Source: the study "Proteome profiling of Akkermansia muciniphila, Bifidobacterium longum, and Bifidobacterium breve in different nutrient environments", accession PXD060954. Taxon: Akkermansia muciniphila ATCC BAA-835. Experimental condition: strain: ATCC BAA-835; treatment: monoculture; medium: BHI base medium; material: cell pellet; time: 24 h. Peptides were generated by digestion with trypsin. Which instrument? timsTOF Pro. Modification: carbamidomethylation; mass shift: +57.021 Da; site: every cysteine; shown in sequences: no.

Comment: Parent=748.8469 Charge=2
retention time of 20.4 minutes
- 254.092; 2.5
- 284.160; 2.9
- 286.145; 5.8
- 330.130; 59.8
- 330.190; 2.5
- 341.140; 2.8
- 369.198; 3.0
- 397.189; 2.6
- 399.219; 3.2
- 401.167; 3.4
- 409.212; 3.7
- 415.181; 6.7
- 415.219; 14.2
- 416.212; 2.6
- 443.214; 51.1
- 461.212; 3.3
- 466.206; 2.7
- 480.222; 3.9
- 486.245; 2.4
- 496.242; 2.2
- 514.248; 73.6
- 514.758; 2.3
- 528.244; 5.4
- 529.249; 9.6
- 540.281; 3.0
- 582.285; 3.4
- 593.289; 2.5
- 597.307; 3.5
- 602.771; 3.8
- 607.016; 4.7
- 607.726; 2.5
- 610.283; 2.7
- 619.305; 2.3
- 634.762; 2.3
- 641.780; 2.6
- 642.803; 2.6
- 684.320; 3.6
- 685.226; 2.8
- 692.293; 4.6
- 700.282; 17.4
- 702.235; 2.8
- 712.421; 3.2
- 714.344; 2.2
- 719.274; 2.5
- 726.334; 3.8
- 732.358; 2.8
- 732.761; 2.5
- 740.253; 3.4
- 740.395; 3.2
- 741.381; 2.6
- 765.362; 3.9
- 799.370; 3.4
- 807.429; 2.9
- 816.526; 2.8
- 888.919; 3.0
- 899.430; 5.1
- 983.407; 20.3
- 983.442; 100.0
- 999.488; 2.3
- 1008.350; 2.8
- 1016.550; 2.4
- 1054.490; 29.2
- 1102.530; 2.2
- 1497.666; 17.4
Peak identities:
  409.212 y3 +FSR
  700.282 y5 +CM
  799.370 y6 +V
  983.442 y8 +PS
  1054.490 y9 +A
  330.130 b3 +DVD
  443.214 b4 +L
  514.248 b5 +A
  496.242 b5-18
  593.289 b6-18
  415.219 a4
  284.160 int. PSV
Possible sequences: {"DVDLAPSVCMFSR": "very strong, 99%"}
Theoretical neutral mass: 1495.6799 Da | Error: -0.5 ppm | Intensity explained: 64% | Protein match: Carbamoyltransferase (Amuc_1399, B2UKV0) | Residues: 301-313 | Order not shown by the fragments: D1-D3, P6-S7, C9-M10, F11-R13